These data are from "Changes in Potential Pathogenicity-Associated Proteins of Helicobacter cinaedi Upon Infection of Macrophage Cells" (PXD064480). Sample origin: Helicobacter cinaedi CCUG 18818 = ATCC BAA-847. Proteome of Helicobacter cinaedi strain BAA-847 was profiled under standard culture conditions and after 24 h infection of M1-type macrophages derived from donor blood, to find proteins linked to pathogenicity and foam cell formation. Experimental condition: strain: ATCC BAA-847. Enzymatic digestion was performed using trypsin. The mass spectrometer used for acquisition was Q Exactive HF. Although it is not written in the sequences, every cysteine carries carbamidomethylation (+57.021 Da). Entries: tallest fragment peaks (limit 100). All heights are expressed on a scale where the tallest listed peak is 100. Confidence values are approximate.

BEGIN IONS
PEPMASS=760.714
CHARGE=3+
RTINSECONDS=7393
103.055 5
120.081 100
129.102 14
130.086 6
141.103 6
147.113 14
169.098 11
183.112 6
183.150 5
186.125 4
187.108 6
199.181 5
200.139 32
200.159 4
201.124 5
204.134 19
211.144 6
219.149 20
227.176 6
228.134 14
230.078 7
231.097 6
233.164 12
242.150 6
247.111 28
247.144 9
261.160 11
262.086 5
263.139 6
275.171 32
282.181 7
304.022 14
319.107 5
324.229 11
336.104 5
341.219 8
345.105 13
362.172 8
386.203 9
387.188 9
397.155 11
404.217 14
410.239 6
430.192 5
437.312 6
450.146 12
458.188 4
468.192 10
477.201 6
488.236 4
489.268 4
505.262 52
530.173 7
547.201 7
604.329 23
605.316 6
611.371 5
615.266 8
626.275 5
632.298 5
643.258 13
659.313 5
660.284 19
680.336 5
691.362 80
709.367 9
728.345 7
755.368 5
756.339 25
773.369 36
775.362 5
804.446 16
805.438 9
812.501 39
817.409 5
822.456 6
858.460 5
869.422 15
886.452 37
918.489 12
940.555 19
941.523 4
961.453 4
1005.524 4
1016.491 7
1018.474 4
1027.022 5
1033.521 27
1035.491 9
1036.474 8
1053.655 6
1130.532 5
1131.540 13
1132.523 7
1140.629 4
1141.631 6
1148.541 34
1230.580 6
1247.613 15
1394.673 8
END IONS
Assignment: M(+15.99)GMNPLLLFVDDNLSVTEAGK, 65%; else MGM(+15.99)NPLLLFVDDNLSVTEAGK, 35%
Measured neutral mass: 2279.120 Da
Peak annotations (first sequence): 120.081: Imm-F; 691.362: y7; 505.262: y5; 886.452: b8; 773.369: b7; 1148.541: y11; 200.139: internal NL-CO; 275.171: y3; 1033.521: b9; 756.339: b7-NH3; 604.329: y6; 219.149: internal FV-CO; 660.284: b6; 204.134: y2; 804.446: y8; 869.422: b8-NH3; 1247.613: b11; 147.113: y1; 404.217: y4; 129.102: y1-H2O; 228.134: internal NL; 345.105: internal DDN; 643.258: b6-NH3; 450.146: b4; 918.489: y9; 233.164: internal LF-CO; 261.160: internal LF; 324.229: internal PLL; 709.367: b7-CH4SO; 387.188: y4-NH3; 386.203: y4-H2O; 247.144: internal FV; 362.172: internal FVD; 1394.673: y13; 547.201: b5; 530.173: b5-NH3; 1016.491: b9-NH3; 230.078: internal DN; 187.108: y2-NH3; 477.201: internal FVDD; 183.112: internal LS-H2O; 130.086: y1-NH3; 437.312: internal PLLL; 231.097: internal TE; 227.176: internal LL; 1230.580: b11-NH3; 822.456: b8-CH4SO; 211.144: internal PL; 1130.532: y11-H2O; 201.124: internal LS; 336.104: b3; 430.192: internal DNLS; 183.150: internal PL-CO; 858.460: y16-H2O++; 199.181: internal LL-CO; 1005.524: a9; 186.125: y2-H2O; 458.188: internal DDNL; 488.236: y5-NH3